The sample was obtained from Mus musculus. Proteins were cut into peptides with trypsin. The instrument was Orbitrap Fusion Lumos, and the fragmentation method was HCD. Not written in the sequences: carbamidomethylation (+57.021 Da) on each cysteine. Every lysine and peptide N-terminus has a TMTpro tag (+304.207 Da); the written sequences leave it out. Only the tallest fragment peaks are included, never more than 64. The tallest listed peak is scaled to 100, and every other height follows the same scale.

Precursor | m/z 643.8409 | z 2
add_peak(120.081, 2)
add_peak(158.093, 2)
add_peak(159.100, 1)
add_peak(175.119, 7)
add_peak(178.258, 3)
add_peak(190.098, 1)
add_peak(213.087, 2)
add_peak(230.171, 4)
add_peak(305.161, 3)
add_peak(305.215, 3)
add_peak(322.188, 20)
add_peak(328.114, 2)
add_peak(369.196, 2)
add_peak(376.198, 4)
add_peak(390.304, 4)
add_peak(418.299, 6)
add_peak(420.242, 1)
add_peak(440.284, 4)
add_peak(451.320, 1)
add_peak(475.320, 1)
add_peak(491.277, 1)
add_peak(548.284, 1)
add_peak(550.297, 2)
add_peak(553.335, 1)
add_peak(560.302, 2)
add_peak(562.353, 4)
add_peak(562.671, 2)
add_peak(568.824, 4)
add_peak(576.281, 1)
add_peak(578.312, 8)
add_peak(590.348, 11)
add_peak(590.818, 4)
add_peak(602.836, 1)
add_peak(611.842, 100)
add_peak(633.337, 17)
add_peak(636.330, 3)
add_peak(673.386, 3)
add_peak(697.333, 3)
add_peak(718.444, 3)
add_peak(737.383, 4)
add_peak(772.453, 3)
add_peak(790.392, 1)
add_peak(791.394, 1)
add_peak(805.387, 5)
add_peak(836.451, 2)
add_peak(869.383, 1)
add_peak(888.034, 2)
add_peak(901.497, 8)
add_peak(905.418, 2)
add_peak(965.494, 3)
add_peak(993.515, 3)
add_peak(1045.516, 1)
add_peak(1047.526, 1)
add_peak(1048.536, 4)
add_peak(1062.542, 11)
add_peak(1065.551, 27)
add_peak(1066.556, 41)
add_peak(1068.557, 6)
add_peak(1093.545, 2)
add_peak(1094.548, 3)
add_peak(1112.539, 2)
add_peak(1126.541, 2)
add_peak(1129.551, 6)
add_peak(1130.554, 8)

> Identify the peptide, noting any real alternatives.
IGDM[Oxidation]VEFR - 99%

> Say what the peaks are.
175.119,y1
322.188,y2
550.297,y4
697.333,y5
869.383,y7
418.299,b1
475.320,b2
590.348,b3
737.383,b4
836.451,b5
965.494,b6
158.093,y1-NH3
305.161,y2-NH3
633.337,y5-CH4SO
805.387,y7-CH4SO
673.386,b4-CH4SO
772.453,b5-CH4SO
901.497,b6-CH4SO
1094.548,b7-H2O
390.304,a1
562.353,a3
611.842,precursor-CH4SO++
120.081,immonium F
305.215,intact tag

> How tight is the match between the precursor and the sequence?
The m/z calculates to 643.8403, so the error is +0.9 ppm.

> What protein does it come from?
NADH-cytochrome b5 reductase 1 (Cyb5r1, Q9DB73), residues 140 to 147.

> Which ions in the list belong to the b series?
b1, b2, b3, b4, b5 and b6.

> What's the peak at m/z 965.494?
m/z 965.494 = b6; the first 6 residues (IGDMVE), charge 1+.